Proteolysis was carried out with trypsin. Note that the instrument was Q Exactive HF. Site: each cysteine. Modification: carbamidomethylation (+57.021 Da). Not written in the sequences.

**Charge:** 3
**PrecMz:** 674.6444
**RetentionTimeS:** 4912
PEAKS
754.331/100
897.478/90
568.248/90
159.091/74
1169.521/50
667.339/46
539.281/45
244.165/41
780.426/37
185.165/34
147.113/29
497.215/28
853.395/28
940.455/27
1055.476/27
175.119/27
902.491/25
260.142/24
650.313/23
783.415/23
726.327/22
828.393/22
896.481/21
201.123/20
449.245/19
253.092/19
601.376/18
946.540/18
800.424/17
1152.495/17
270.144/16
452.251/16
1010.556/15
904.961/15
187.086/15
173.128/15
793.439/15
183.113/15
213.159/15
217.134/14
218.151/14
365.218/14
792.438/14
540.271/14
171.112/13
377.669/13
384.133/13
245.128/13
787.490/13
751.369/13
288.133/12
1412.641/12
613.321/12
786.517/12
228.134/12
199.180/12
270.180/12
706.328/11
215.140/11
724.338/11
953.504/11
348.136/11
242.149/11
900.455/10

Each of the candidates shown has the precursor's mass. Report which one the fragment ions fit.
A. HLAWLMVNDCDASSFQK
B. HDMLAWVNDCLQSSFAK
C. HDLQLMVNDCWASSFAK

Answer: B
The number of matched b and y ions is 2 for A, 19 for B and 8 for C.

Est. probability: 0.99
Interpreted peaks: 147.11 (y1), 159.09 (Imm-W), 183.11 (y3++), 201.12 (y2-NH3), 218.15 (y2), 242.15 (int LQ), 253.09 (b2), 270.14 (y5++), 365.22 (y3), 377.67 (b6++), 384.13 (b3), 452.25 (y4), 497.22 (b4), 539.28 (y5), 568.25 (b5), 650.31 (y6-NH3), 667.34 (y6), 754.33 (b6), 780.43 (y7), 853.40 (b7), 940.46 (y8), 1055.48 (y9), 1152.50 (y10-NH3), 1169.52 (y10)